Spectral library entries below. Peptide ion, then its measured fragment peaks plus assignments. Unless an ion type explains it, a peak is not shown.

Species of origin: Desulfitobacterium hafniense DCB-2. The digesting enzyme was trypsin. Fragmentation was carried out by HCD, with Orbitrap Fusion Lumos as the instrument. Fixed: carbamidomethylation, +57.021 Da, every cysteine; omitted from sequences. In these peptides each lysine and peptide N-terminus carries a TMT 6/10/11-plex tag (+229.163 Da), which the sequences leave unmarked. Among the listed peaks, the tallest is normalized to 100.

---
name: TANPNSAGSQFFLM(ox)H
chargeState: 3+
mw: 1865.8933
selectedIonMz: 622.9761
masses: [516.302,156.078,402.258,212.104,488.307,239.115,303.114,727.398,331.220,120.082,110.072,281.126,285.104,416.199,499.271,352.200,563.268,216.099,796.420,295.146,710.337,814.430,918.451,230.172,374.263,646.338,299.137,267.151,101.072,613.355,255.110,420.191,198.089,982.449,303.225,786.435,273.121,699.403,363.169,261.128]
heights: [100,24,21,13,13,12,11,9,9,8,8,8,7,6,6,6,5,5,5,4,4,4,4,4,4,4,4,3,3,3,3,2,2,2,2,2,2,2,2,2]
ion: ["b3","y1","b2","internal NP","a3","y2-CH4SO","y2","b5","b1","imm(F)","imm(H)","internal PNS-H2O","y2-H2O","y3","b3-NH3","y3-CH4SO","y4","internal SQ","b6-H2O","internal FF","y5","b6","y8-CH4SO","cleaved tag","a2","y5-CH4SO","internal PNS","internal FF-CO","imm(Q)","b4","internal NSA-H2O","internal GSQF","internal SQ-H2O","y8","a1","a6","internal NSA","a5","internal SQF","internal LM(ox)"]
Probability: 99%

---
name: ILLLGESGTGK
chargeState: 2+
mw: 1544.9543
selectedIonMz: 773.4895
masses: [230.171,343.256,456.341,315.261,569.425,864.465,977.548,1090.631,1203.716,678.401,682.509,433.300,376.278,868.572,591.369,739.531,807.443,534.347,428.346,541.430]
heights: [100,56,38,35,31,29,19,15,14,13,11,10,9,7,7,6,5,5,5,5]
ion: ["cleaved tag","b1","b2","a1","b3","y7","y8","y9","y10","y5","b4","y2","y1","b6","y4","b5","y6","y3","a2","a3"]
Probability: 90%

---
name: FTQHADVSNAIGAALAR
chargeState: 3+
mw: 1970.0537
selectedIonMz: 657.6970
masses: [606.349,465.241,110.072,558.340,372.208,943.538,671.424,478.290,856.505,175.120,578.354,742.462,407.727,1157.634,1042.607,743.409,377.242,549.287,588.339,929.474,650.832,324.133,514.776,1228.671,230.172,456.728,200.104,615.314,313.189,229.131,273.121,715.414,606.311,158.094,558.291,501.318,202.084,209.105,342.216,430.280,460.279,814.447,1140.610,926.516,187.109,363.695,349.247,541.313,246.158,242.152,450.295,185.130,157.135]
heights: [100,94,67,43,38,36,26,21,19,19,17,17,16,15,13,11,9,9,9,8,8,8,8,8,7,7,7,7,6,6,6,5,5,5,5,5,5,5,4,4,4,4,4,4,4,3,3,3,3,3,3,3,3]
ion: ["b3","b6^2+","imm(H)","y6","b4^2+","y10","y7","b2","y9","y1","a3","y8","b5^2+","y12","y11","b4","b1","b8-H2O^2+","b3-H2O","b6","b10^2+","internal HAD","b7^2+","y13","cleaved tag","b6-NH3^2+","internal GAA","b9^2+","internal AIGA","y2-NH3","internal SNA","a4","b9-H2O^2+","y1-NH3","b8^2+","y5","internal SN","internal HA","y3-NH3","y4","b2-H2O","b5","y12-NH3","y10-NH3","internal VS","b4-NH3^2+","a1","y6-NH3","y2","internal AIG","a2","internal AI","internal AI-CO"]
Probability: 99%